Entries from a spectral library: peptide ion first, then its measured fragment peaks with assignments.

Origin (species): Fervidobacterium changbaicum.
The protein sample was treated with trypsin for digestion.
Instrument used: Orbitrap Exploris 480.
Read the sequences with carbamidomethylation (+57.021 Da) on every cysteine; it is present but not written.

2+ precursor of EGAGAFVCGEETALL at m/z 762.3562
[120.080, 20] "Imm-F"
[129.102, 12]
[132.102, 12] "y1"
[133.043, 10] "Imm-C(cam)"
[136.076, 12]
[139.725, 5]
[147.114, 6]
[157.133, 16]
[171.113, 8]
[173.092, 7]
[175.180, 5]
[175.900, 5]
[179.049, 16]
[183.075, 6]
[183.149, 6]
[185.128, 8]
[187.071, 11] "b2"
[191.101, 6]
[195.077, 8]
[199.180, 5]
[200.102, 5] "int(AGA)"
[201.125, 5]
[203.103, 8]
[213.086, 13]
[226.546, 100]
[226.577, 8]
[229.154, 30]
[235.106, 5]
[245.186, 46] "y2"
[257.125, 6] "int(GAGA)"
[261.771, 5]
[284.123, 8]
[284.849, 5]
[297.118, 14] "b4-18"
[324.118, 6]
[344.192, 6]
[347.102, 10] "int(CGE)"
[368.156, 23] "b5-18"
[386.166, 8] "b5"
[399.149, 5]
[446.159, 6]
[476.145, 15] "int(CGEE)"
[505.240, 6] "a6"
[506.236, 5]
[515.224, 26] "b6-18"
[533.237, 10] "b6"
[559.179, 18]
[563.307, 6]
[577.194, 9]
[604.296, 6]
[614.292, 27] "b7-18"
[630.231, 6]
[632.303, 19] "b7"
[658.248, 8]
[792.339, 18] "b8"
[805.319, 8]
[806.312, 6]
[978.405, 18] "b10"
[1107.434, 16] "b11"
[1190.474, 19] "b12-18"
[1208.514, 8]
[1261.517, 8] "b13-18"
[1307.636, 7]
Confidence: almost certain, 99%

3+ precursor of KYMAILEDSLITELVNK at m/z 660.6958
[120.081, 15]
[129.102, 21] "y1-18"
[130.065, 5]
[130.087, 5] "y1-17"
[136.076, 5] "Imm-Y"
[147.113, 7] "y1"
[153.831, 4]
[159.092, 14]
[169.098, 5]
[183.149, 6]
[186.124, 40]
[207.113, 8]
[214.118, 9]
[226.117, 5]
[226.553, 100]
[229.154, 5]
[231.097, 4]
[235.995, 4]
[244.134, 5]
[244.166, 17]
[245.114, 4]
[258.123, 9]
[261.156, 16] "y2"
[263.617, 4]
[280.166, 14]
[314.099, 4]
[344.180, 5] "int(ITE)"
[401.204, 4]
[472.250, 4]
[473.309, 8] "y4"
[602.349, 6] "y5"
[607.324, 12] "b5"
[643.339, 4]
[703.397, 26] "y6"
[720.410, 6] "b6"
[757.393, 7]
[816.481, 14] "y7"
[817.473, 7]
[885.953, 10]
[949.168, 5]
[1028.533, 8]
[1033.496, 5] "b9-18"
[1034.518, 6]
[1051.517, 7] "b9"
[1052.505, 8]
[1126.643, 4]
[1164.594, 9] "b10"
Confidence: almost certain, 99%